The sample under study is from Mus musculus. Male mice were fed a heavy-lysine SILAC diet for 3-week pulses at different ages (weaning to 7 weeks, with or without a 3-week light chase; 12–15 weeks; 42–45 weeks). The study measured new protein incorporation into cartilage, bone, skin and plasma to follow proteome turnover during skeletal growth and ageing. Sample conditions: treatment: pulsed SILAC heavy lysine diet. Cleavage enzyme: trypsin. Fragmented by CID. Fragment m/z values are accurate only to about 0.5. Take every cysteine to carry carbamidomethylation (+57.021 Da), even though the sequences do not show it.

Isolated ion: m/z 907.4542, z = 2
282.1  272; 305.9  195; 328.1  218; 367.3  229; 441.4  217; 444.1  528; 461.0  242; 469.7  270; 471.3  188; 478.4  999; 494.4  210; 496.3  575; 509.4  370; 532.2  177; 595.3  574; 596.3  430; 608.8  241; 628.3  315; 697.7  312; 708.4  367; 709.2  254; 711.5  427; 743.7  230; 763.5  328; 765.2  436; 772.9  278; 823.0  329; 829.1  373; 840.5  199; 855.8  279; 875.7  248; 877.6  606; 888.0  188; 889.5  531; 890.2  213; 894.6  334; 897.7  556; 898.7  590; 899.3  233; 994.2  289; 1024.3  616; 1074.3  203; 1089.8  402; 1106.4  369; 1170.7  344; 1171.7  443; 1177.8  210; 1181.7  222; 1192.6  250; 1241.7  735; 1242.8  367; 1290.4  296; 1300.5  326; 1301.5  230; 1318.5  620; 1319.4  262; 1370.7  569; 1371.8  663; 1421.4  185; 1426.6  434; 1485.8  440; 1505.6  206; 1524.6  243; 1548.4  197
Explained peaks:
367.3	y3 +TLK(+6)
496.3	y4 +E
595.3	y5 +V
708.4	y6 +L
894.6	y7 +W
1170.7	y9 +M(ox)E
1241.7	y10 +A
1370.7	y11 +E
1485.8	y12 +D
444.1	b5
1106.4	b10
1318.5	b12 +LV
1300.5	b12-H2O
898.7	precursor-H2O^2+
1242.8	y10 isotope
1301.5	b12-H2O isotope
1319.4	b12 isotope
Candidate peptides: {"GTGLDEAM(ox)EWLVETLK(+6)": 0.99}
Modified residues: oxidation on M8 and a heavy SILAC label on K16 | Theoretical neutral mass: 1812.8911 Da | Bonds covered: 9 of 15 | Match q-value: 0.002 | Protein: ADP-ribosylation factor-like protein 1 (Arl1, P61211) | Order taken from the database: G1-L4, M8-E9, T14-K16